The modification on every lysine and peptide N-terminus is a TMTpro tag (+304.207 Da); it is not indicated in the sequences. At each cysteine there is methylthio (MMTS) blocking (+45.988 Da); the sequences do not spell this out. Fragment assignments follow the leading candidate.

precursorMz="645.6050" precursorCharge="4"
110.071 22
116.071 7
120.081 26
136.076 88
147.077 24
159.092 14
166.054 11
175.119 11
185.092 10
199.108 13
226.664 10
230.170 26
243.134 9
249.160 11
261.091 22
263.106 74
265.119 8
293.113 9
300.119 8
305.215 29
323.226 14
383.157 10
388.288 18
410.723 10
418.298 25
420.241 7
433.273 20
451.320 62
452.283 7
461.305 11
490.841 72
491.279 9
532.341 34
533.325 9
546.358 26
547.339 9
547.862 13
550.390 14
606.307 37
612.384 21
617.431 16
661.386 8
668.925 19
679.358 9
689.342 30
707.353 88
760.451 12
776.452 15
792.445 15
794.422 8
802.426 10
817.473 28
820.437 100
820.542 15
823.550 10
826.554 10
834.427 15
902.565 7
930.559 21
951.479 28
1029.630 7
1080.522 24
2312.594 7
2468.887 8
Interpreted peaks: {"y1 +K": 451.320, "y3^2 +PK": 490.841, "y4^2 +N": 547.862, "y5^2 +E": 612.384, "y6^2 +L": 668.925, "b2 +GE": 491.279, "b3 +D": 606.307, "b4 +T": 707.353, "b5 +L": 820.437, "b6 +M": 951.479, "b7 +E": 1080.522, "b4-H2O": 689.342, "b5-H2O": 802.426, "a4": 679.358, "a5": 792.445, "internal-LE": 243.134, "internal-ME": 261.091, "internal-EY-CO": 265.119, "internal-EY": 293.113, "Y immonium": 136.076, "cleaved tag": 305.215}
First choice: GEDTLMEYLENPKK
P(correct): 99%
Mods: only the fixed ones
Chemical formula: C96[13C]21H190N20[15N]6O35S
Precursor mass error: -8.7 ppm
Explained intensity: 51%
Protein match: Cytochrome c (CYCS, P99999)
Protein's organism: Homo sapiens
Observed mass: 2578.391 Da

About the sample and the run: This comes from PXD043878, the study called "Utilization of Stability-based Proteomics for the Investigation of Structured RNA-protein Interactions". The sample is from Homo sapiens. Conditions of this sample: strain: LNCaP; material: nuclear lysate. Enzyme: trypsin. The instrument in this experiment was Orbitrap Exploris 480; ions were fragmented by HCD.